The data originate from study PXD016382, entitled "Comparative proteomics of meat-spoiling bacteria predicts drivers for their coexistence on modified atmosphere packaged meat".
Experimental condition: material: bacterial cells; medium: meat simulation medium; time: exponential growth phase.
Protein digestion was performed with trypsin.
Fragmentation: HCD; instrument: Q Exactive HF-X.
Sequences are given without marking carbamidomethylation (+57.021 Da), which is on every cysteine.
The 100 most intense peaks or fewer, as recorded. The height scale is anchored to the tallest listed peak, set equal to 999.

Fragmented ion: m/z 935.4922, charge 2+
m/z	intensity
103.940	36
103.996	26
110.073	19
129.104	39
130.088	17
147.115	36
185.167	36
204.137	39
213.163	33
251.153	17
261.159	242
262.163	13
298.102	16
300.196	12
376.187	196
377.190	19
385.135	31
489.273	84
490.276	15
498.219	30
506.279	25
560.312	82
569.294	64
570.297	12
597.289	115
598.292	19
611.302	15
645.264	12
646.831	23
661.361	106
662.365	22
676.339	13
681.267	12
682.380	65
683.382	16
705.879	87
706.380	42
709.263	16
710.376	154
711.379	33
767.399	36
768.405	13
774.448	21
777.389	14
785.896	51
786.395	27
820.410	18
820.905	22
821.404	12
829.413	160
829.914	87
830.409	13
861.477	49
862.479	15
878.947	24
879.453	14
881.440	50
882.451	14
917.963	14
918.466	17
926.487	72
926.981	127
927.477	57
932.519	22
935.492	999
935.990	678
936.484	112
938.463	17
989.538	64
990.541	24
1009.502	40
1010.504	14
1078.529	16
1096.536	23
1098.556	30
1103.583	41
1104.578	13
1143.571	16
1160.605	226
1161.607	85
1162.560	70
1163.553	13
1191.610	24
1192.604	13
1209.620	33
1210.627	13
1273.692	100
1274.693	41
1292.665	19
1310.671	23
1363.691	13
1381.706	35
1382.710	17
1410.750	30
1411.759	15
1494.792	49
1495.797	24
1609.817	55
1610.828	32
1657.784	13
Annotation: 935.492 (precursor++), 935.990 (precursor++ isotope), 261.159 (y3), 1160.605 (y13), 376.187 (y4), 829.413 (y17++), 710.376 (b6), 926.981 (precursor-NH3++), 597.289 (b5), 936.484 (precursor++ 2nd isotope), 661.361 (y7), 1273.692 (y14), 829.914 (y17++ isotope), 705.879 (y15++), 1161.607 (y13 isotope), 489.273 (y5), 560.312 (y6), 926.487 (precursor-H2O++), 682.380 (a6), 569.294 (a5), 989.538 (y11), 927.477 (precursor-NH3++ isotope), 1609.817 (b16), 785.896 (y16++), 881.440 (b8), 861.477 (y9), 1494.792 (b15), 706.380 (y15++ isotope), 1274.693 (y14 isotope), 1103.583 (y12), 1009.502 (b10), 129.104 (y1-H2O), 204.137 (y2), 147.115 (y1), 767.399 (b7), 185.167 (a2), 1381.706 (b14), 1209.620 (b12), 711.379 (b6 isotope), 213.163 (b2), 1610.828 (b16 isotope), 385.135 (SCH internal), 1410.750 (y15), 498.219 (SCHL internal), 786.395 (y16++ isotope), 990.541 (y11 isotope), 878.947 (y18++), 1191.610 (b12-H2O), 1495.797 (b15 isotope), 1310.671 (b13), 646.831 (b13-H2O++), 1096.536 (b11), 820.905 (y17-NH3++), 662.365 (y7 isotope), 932.519 (y10), 774.448 (y8), 598.292 (b5 isotope), 110.073 (Imm-H), 1292.665 (b13-H2O), 377.190 (y4 isotope), 820.410 (y17-H2O++), 251.153 (HL internal), 1382.710 (b14 isotope), 130.088 (y1-NH3), 938.463 (b9), 1143.571 (y13-NH3), 683.382 (a6 isotope), 1078.529 (b11-H2O), 298.102 (CH internal), 1411.759 (y15 isotope), 862.479 (y9 isotope), 490.276 (y5 isotope), 879.453 (y18++ isotope), 1010.504 (b10 isotope), 882.451 (b8 isotope), 777.389 (y16-NH3++), 830.409 (y17++ 2nd isotope), 1192.604 (b12-H2O isotope), 1104.578 (y12 isotope), 768.405 (b7 isotope), 1210.627 (b12 isotope), 1363.691 (b14-H2O), 262.163 (y3 isotope), 300.196 (b3), 821.404 (y17-NH3++ isotope), 570.297 (a5 isotope)
Call: LVSCHLGNGASITAIDGGK - very high
Mods: only the fixed ones
Calculated monoisotopic mass: 1868.9414 Da
Error: +15.2 ppm
Bonds covered: 18 of 18
Protein match: Acetate kinase (ackA, A0AAW9K028)
Residues: 203-221
Protein's organism: Carnobacterium maltaromaticum
Precursor neutral mass: 1868.970 Da